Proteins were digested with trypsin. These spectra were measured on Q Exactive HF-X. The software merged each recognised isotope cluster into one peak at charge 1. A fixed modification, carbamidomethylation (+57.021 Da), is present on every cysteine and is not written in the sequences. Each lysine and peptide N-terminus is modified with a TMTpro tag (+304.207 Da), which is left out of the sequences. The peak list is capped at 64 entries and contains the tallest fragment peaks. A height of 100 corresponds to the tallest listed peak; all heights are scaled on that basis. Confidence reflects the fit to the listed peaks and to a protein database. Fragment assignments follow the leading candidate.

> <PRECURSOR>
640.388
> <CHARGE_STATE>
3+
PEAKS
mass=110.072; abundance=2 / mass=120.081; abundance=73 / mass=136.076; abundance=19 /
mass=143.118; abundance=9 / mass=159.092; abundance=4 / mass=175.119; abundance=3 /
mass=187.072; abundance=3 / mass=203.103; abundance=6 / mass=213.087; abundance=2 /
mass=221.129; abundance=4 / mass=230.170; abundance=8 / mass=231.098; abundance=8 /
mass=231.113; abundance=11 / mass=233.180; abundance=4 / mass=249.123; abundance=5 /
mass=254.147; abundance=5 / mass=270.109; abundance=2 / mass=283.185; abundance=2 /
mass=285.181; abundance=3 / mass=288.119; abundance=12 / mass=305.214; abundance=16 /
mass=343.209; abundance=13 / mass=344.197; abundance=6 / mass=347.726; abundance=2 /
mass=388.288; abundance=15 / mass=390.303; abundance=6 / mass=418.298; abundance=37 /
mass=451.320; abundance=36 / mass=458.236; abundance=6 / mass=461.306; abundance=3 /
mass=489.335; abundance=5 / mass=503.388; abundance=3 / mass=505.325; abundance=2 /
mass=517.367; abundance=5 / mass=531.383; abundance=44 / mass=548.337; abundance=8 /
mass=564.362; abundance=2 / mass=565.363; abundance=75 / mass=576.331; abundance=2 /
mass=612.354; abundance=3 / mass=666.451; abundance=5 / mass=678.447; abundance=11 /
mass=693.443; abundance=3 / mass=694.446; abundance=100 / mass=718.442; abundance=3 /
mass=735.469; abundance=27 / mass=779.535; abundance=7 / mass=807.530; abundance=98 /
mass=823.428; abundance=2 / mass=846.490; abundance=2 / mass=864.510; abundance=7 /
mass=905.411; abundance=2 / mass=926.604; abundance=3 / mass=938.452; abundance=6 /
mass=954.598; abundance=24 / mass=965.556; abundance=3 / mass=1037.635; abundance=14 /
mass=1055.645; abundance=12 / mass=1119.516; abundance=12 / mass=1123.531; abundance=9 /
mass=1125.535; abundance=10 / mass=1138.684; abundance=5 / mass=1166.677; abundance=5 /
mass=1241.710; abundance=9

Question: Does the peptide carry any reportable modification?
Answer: No modifications to list.

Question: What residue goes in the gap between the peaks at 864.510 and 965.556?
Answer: The spacing of 101.046 matches threonine (T), whose residue mass is 101.048.

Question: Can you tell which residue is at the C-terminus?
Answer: That is lysine (K).

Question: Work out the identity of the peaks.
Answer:
451.32	y(1) +K
565.36	y(2) +N
283.19	y(2)^2
678.45	y(3) +I
735.47	y(4) +G
864.51	y(5) +E
965.56	y(6) +T
418.30	b(1) +L
531.38	b(2) +I
694.45	b(3) +Y
807.53	b(4) +L
954.60	b(5) +F
1055.65	b(6) +T
1241.71	b(8) +EG
548.34	y(2)-17
718.44	y(4)-17
1037.64	b(6)-18
1166.68	b(7)-18
390.30	a(1)
503.39	a(2)
666.45	a(3)
779.54	a(4)
926.60	a(5)
187.07	EG internal
203.10	TE-28 internal
213.09	TE-18 internal
221.13	FT-28 internal
231.10	TE internal
231.11	FT-18 internal
249.12	FT internal
270.11	TEG-18 internal
288.12	TEG internal
120.08	Imm-F
136.08	Imm-Y
305.21	intact tag

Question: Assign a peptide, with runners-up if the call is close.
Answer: LIYLFTEGINK
Posterior probability: 99%

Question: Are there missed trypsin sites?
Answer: No, none.